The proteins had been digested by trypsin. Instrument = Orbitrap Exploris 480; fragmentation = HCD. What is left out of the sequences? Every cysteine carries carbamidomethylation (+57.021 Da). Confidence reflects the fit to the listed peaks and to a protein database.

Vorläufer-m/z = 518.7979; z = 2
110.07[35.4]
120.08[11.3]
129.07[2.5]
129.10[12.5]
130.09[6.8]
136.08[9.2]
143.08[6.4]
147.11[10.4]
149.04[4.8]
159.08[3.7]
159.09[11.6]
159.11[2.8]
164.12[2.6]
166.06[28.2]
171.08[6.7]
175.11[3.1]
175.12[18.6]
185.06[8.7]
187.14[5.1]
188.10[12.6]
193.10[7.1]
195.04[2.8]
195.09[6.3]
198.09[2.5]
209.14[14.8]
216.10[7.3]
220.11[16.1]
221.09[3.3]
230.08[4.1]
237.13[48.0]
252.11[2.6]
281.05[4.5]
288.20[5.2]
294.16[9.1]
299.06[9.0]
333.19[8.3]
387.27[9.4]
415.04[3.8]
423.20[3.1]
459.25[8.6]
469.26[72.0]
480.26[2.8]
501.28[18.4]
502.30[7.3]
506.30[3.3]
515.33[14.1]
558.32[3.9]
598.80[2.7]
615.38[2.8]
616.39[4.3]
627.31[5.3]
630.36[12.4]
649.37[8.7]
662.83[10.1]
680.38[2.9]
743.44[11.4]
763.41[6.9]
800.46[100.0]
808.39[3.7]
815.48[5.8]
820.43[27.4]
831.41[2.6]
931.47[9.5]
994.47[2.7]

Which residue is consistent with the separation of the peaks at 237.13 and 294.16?
The observed gap, 57.03, agrees with the residue mass of glycine (G), 57.02.

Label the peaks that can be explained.
175.12 y1 +R | 515.33 y4 +LIN | 630.36 y5 +D | 743.44 y6 +I | 800.46 y7 +G | 469.26 y8(2+) +H | 237.13 b2 +VH | 294.16 b3 +G | 209.14 a2 | 195.09 int(HG) | 423.20 int(HGID) | 110.07 immonium H

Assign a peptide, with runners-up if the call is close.
VHGIDLINR
Certainty: very high
Other candidates: none in contention
Further peaks fit a co-eluting peptide: NTGNFDVIR, 2+, precursor 518.26. Ions: 216.10 b2 | 288.20 y2 | 387.27 y3 | 502.30 y4 | 649.37 y5 | 763.41 y6 | 820.43 y7